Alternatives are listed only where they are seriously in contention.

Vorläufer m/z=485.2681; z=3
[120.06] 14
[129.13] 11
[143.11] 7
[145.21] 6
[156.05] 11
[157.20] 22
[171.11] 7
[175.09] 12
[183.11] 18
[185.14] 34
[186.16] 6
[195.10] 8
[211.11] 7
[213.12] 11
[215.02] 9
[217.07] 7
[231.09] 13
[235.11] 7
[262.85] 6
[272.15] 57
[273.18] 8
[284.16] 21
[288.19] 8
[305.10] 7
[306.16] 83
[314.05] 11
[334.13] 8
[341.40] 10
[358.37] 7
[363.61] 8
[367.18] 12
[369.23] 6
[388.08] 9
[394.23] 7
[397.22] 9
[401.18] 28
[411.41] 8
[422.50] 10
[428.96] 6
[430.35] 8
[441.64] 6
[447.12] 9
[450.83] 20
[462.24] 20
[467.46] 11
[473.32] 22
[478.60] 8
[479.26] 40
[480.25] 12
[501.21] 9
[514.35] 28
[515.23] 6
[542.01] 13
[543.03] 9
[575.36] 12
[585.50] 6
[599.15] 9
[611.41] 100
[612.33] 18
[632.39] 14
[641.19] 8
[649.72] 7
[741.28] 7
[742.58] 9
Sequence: IAVLTETDPIEPR
Certainty: 0.99
Modified residues: none; Molecular formula: C64H108N16O22; Precursor mass error: +0.0 ppm; Intensity explained: 44%; Observed mass: 1452.782 Da
Peak annotations: 175.09: y1; 185.14: b2; 272.15: y2; 284.16: b3; 306.16: y5 2+; 363.61: y6 2+; 369.23: a4; 397.22: b4; 401.18: y3; 422.50: b8 2+; 514.35: y4; 515.23: y4 iso1; 611.41: y5; 612.33: y5 iso1

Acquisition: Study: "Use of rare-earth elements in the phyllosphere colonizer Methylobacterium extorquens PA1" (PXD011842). Sample from Methylorubrum extorquens PA1. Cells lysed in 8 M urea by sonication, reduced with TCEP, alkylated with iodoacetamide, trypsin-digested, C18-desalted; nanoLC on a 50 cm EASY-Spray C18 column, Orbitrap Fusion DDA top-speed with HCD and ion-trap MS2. Sample conditions: strain: PA1; material: bacterial cells; setting: in planta (Arabidopsis thaliana phyllosphere). enzyme=trypsin. The peptide ions were fragmented by HCD; the mass spectrometer was Orbitrap Fusion. Fragment masses are of low resolution, good to about 0.5 m/z.